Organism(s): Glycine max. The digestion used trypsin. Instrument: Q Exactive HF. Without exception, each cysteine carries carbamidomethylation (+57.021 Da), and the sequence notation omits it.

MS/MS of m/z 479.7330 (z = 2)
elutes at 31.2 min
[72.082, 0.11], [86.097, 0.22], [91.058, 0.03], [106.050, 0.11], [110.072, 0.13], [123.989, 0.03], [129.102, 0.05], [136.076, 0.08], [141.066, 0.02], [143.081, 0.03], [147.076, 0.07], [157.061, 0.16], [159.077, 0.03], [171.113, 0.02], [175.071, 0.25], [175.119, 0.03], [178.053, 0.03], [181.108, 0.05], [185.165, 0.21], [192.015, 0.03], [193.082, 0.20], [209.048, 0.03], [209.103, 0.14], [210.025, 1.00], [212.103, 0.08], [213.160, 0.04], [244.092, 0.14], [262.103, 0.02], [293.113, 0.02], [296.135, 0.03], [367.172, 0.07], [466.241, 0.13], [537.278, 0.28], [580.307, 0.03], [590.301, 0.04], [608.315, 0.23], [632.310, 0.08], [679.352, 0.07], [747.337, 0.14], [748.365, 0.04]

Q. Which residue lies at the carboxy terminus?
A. S, that is, serine.

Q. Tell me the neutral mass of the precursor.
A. Multiplying (m/z − 1.00728) by 2 gives a neutral mass of 957.451 Da.

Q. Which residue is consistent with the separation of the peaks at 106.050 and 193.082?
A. Measured gap 87.032 versus residue mass 87.032: a match to serine (S).

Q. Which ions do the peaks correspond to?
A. 72.082: immonium V, 106.050: y1+, 110.072: immonium H, 141.066: int(AS-H2O), 143.081: int(AA), 159.077: int(AS), 171.113: int(AV), 175.071: y2-H2O+, 181.108: a2+, 193.082: y2+, 209.103: b2+, 262.103: y3-H2O+, 296.135: b3+, 367.172: b4+, 466.241: b5+, 537.278: b6+, 590.301: b7-H2O+, 608.315: b7+, 679.352: b8+

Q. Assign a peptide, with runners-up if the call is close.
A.
  HASAVAAASSS [0.99]

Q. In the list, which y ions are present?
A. y1 and y2.

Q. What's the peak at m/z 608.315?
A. m/z 608.315 represents b7+, namely the first 7 residues (HASAVAA), charge 1+.

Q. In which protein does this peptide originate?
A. Thioredoxin domain-containing protein (LOC100499871, I1MXZ6), residues 113 to 123.

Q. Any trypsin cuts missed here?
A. Missed sites: 0.